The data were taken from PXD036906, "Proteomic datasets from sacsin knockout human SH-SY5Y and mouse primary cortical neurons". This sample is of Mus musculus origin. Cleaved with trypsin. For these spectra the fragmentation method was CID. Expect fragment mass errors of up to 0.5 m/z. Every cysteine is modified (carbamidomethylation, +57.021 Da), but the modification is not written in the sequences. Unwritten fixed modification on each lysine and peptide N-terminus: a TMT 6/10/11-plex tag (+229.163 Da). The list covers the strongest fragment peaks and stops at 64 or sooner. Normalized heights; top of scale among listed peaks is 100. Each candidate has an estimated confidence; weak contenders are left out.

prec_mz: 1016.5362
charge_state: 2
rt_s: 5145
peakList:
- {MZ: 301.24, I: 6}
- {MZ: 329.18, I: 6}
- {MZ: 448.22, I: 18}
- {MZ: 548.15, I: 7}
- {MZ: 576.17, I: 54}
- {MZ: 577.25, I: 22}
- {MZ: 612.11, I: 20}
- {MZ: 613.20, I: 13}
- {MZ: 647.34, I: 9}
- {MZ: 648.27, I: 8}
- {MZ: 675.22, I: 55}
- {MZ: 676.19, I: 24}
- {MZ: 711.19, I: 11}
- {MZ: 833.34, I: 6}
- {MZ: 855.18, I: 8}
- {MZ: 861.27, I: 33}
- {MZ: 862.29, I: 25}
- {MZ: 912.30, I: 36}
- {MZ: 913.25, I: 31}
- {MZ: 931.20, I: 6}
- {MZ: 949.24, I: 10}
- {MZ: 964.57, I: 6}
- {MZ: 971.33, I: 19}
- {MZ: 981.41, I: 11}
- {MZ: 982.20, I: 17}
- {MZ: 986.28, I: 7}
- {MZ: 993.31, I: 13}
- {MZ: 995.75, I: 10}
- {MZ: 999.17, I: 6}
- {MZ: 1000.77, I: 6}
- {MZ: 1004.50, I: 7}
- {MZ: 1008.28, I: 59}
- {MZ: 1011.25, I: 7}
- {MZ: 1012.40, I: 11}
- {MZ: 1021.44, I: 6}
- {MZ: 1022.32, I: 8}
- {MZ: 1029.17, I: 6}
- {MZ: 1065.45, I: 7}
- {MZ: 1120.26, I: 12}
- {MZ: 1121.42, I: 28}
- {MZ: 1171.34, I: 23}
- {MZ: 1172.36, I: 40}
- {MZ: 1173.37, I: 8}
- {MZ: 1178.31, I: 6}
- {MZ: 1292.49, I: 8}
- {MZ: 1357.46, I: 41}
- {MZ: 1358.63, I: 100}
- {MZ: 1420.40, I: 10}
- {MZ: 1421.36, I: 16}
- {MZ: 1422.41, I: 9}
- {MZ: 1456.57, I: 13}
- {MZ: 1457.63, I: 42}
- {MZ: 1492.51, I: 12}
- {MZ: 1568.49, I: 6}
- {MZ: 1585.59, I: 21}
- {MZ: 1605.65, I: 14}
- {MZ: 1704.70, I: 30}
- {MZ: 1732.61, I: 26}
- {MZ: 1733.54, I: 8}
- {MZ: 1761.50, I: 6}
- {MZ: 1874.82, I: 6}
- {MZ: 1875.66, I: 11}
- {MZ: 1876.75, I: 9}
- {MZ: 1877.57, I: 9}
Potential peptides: {"AFQVWCVGNEALVGPR": "near certain"}
Mods: only the fixed ones
Calculated mass: 2031.0563 Da
Neutral mass: 2031.058 Da
Explained peaks:
y3 329.18
y6 612.11
y8 855.18
y9 912.30
y10 1011.25
y11 1171.34
y12 1357.46
y13 1456.57
b2 448.22
b3 576.17
b4 675.22
b5 861.27
b6 1021.44
b7 1120.26
b10 1420.40
b6-NH3 1004.50
a3 548.15
a4 647.34
a5 833.34
a6 993.31
prec-NH3^2 1008.28
b3 13C 577.25
b4 13C 676.19